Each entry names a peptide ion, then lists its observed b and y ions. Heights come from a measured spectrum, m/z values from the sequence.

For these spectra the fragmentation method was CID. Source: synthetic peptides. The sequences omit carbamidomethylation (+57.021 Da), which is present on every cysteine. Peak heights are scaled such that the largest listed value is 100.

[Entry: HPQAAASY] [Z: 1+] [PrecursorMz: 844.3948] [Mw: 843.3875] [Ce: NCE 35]
#,Mass,I,label
1,707.3359,100.0,y7
2,663.3209,27.0,b7
3,610.2831,58.0,y6
4,576.2889,31.0,b6
5,505.2518,12.0,b5
6,482.2245,2.0,y5
7,434.2146,5.0,b4
8,411.1874,10.0,y4
9,363.1775,1.0,b3
10,340.1503,3.0,y3
11,269.1132,4.0,y2

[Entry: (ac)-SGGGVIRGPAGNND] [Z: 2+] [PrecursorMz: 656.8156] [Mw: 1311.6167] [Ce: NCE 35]
#,Mass,I,label
1,1069.5385,1.0,y11
2,1065.5436,16.0,b12
3,1012.5170,2.0,y10
4,951.5007,8.0,b11
5,913.4486,52.0,y9
6,894.4792,48.0,b10
7,823.4421,4.0,b9
8,800.3646,58.0,y8
9,726.3893,21.0,b8
10,669.3679,100.0,b7
11,644.2634,83.0,y7
12,592.2944,50.0,y13^2
13,590.2969,37.0,b13^2
14,587.2420,13.0,y6
15,563.7836,10.0,y12^2
16,535.2729,6.0,y11^2
17,533.2755,2.0,b12^2
18,513.2667,30.0,b6
19,506.7621,4.0,y10^2
20,490.1892,4.0,y5
21,476.2540,3.0,b11^2
22,457.2279,4.0,y9^2
23,447.7432,1.0,b10^2
24,419.1521,18.0,y4
25,412.2247,1.0,b9^2
26,400.6859,13.0,y8^2
27,400.1827,54.0,b5
28,363.6983,2.0,b8^2
29,362.1306,4.0,y3
30,301.1143,17.0,b4
31,248.0877,6.0,y2
32,244.0928,5.0,b3

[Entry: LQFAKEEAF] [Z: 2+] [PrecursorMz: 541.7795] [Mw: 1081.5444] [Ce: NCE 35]
#,Mass,I,label
1,917.4727,29.0,b8
2,846.4356,11.0,b7
3,841.4091,100.0,y7
4,717.3930,2.0,b6
5,694.3406,18.0,y6
6,623.3035,6.0,y5
7,588.3504,2.0,b5
8,495.2086,2.0,y4
9,485.2375,6.0,y8^2
10,460.2554,5.0,b4
11,459.2400,23.0,b8^2
12,423.7214,3.0,b7^2
13,421.2082,4.0,y7^2
14,389.2183,12.0,b3
15,366.1660,1.0,y3
16,347.6740,1.0,y6^2
17,242.1499,39.0,b2
18,237.1234,7.0,y2
19,166.0863,10.0,y1

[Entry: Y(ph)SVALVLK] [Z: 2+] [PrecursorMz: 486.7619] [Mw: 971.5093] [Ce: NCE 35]
#,Mass,I,label
1,826.4110,36.0,b7
2,729.4869,6.0,y7
3,713.3270,47.0,b6
4,642.4549,46.0,y6
5,614.2585,41.0,b5
6,543.3865,100.0,y5
7,501.1745,20.0,b4
8,472.3493,41.0,y4
9,430.1374,15.0,b3
10,359.2653,85.0,y3
11,331.0690,19.0,b2
12,260.1969,44.0,y2
13,147.1128,7.0,y1

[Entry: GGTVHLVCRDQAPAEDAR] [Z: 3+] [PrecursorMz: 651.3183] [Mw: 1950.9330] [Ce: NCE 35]
#,Mass,I,label
1,1294.6321,5.0,b12
2,1223.5950,2.0,b11
3,1095.5364,1.0,b10
4,980.5095,1.0,b9
5,889.4180,1.0,b17^2
6,868.9285,1.0,y15^2
7,857.4112,3.0,y8
8,853.8994,100.0,b16^2
9,824.4083,2.0,b8
10,819.3943,44.0,y14^2
11,796.3859,4.0,b15^2
12,750.8648,31.0,y13^2
13,731.8646,2.0,b14^2
14,729.3526,3.0,y7
15,694.3228,26.0,y12^2
16,664.3777,4.0,b7
17,658.3155,10.0,y6
18,644.7886,11.0,y11^2
19,612.3011,9.0,b11^2
20,565.3093,10.0,b6
21,564.7733,2.0,y10^2
22,561.2627,1.0,y5
23,548.2719,8.0,b10^2
24,490.2256,2.0,y4
25,452.2252,5.0,b5
26,361.1830,1.0,y3
27,329.6614,2.0,y6^2
28,246.1561,31.0,y2

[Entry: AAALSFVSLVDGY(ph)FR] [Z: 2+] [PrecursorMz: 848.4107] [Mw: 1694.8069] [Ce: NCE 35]
#,Mass,I,label
1,1521.7025,13.0,b14
2,1482.7029,1.0,y12
3,1374.6342,9.0,b13
4,1369.6188,10.0,y11
5,1282.5868,14.0,y10
6,1135.5183,34.0,y9
7,1131.6045,18.0,b12
8,1074.5830,7.0,b11
9,1036.4500,80.0,y8
10,959.5560,49.0,b10
11,949.4179,24.0,y7
12,860.4876,17.0,b9
13,836.3339,84.0,y6
14,812.8922,12.0,y14^2
15,777.3736,12.0,y13^2
16,747.4036,18.0,b8
17,741.8550,13.0,y12^2
18,737.2654,100.0,y5
19,685.3130,9.0,y11^2
20,660.3715,25.0,b7
21,622.2385,10.0,y4
22,568.2628,9.0,y9^2
23,565.2170,22.0,y3
24,561.3031,6.0,b6
25,518.7286,3.0,y8^2
26,475.2126,3.0,y7^2
27,414.2347,7.0,b5
28,327.2027,3.0,b4
29,322.1874,10.0,y2

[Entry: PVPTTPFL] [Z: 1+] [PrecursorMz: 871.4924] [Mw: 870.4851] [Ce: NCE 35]
#,Mass,I,label
1,774.4396,1.0,y7
2,740.3978,6.0,b7
3,675.3712,100.0,y6
4,496.2766,22.0,b5
5,477.2708,6.0,y4
6,376.2231,16.0,y3